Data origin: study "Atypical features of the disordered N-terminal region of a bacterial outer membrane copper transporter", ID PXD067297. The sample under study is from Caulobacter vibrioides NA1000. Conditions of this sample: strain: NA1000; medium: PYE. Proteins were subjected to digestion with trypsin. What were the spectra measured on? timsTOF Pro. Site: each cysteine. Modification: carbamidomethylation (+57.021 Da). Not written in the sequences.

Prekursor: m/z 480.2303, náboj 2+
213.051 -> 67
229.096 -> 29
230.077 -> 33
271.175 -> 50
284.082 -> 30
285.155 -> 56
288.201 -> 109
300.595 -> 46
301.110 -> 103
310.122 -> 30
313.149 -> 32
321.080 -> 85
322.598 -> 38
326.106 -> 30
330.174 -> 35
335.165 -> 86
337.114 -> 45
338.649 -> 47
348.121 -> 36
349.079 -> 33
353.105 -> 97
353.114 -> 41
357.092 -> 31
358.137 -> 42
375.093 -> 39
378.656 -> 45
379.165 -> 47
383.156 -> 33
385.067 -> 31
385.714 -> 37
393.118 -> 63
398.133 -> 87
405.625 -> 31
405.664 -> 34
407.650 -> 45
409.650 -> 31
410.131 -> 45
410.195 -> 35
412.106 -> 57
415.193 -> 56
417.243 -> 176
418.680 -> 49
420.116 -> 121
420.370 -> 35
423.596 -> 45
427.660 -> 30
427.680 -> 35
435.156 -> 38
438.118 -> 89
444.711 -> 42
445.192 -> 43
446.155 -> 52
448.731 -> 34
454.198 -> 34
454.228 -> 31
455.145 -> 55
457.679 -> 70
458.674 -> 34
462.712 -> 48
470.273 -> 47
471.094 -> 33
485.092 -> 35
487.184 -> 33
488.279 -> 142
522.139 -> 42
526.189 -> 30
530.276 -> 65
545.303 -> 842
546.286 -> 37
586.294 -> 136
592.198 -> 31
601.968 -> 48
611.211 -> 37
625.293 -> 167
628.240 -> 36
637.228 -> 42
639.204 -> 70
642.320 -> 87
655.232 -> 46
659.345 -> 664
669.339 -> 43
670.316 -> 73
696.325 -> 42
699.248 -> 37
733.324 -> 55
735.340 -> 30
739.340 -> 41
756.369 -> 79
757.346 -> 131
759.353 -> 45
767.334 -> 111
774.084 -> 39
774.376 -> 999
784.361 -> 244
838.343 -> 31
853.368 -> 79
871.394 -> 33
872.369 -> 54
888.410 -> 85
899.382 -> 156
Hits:
  ANDNGAEIR (0.99)
Mods: none
Precursor mass error: -0.8 ppm
Bond coverage: 7 of 8
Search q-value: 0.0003
Source protein: Exported protein (CCNA_01521, A0A0H3C6U0)
Location: 194-202
Neutral mass: 958.446 Da
Matched peaks: 288.201 -> y2 +IR | 417.243 -> y3 +E | 488.279 -> y4 +A | 545.303 -> y5 +G | 659.345 -> y6 +N | 330.174 -> y6++ | 774.376 -> y7 +D | 888.410 -> y8 +N | 444.711 -> y8++ | 301.110 -> b3 +AND | 271.175 -> y2-NH3 | 470.273 -> y4-H2O | 642.320 -> y6-NH3 | 756.369 -> y7-H2O | 757.346 -> y7-NH3 | 871.394 -> y8-NH3 | 284.082 -> b3-NH3 | 398.133 -> b4-NH3 | 455.145 -> b5-NH3 | 526.189 -> b6-NH3 | 655.232 -> b7-NH3 | 767.334 -> b8-H2O | 230.077 -> int ND | 358.137 -> int DNGA